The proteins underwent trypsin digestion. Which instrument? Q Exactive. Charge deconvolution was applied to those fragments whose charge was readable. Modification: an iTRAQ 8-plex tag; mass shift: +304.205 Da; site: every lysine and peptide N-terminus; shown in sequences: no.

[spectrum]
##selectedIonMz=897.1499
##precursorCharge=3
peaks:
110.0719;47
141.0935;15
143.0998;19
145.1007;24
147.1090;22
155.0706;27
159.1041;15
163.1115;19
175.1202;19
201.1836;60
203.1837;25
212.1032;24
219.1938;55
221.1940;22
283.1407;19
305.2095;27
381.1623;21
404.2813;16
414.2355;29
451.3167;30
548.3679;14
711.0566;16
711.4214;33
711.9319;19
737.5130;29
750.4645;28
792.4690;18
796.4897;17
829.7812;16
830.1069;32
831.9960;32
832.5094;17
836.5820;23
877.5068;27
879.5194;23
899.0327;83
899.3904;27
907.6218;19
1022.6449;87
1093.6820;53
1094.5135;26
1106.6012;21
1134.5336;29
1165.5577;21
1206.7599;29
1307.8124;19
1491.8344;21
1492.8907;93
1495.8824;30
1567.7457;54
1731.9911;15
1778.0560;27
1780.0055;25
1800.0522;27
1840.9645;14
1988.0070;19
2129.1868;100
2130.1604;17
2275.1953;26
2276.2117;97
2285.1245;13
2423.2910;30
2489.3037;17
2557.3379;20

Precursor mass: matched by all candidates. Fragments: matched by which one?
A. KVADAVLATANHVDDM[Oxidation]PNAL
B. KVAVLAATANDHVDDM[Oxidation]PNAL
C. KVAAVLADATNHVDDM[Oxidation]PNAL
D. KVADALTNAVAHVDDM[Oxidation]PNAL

D, i.e. KVADALTNAVAHVDDM[Oxidation]PNAL.

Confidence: secure, 98%
Explained peaks: y4 at 414.2355 | b1 at 737.5130 | b2 at 836.5820 | b3 at 907.6218 | b4 at 1022.6449 | b5 at 1093.6820 | b6 at 1206.7599 | b7 at 1307.8124 | b8 2+ at 711.4214 | b9 at 1492.8907 | b10 2+ at 796.4897 | b11 2+ at 831.9960 | b12 at 1800.0522 | b15 at 2129.1868 | b16 at 2276.2117 | int. PNA at 283.1407 | immonium H at 110.0719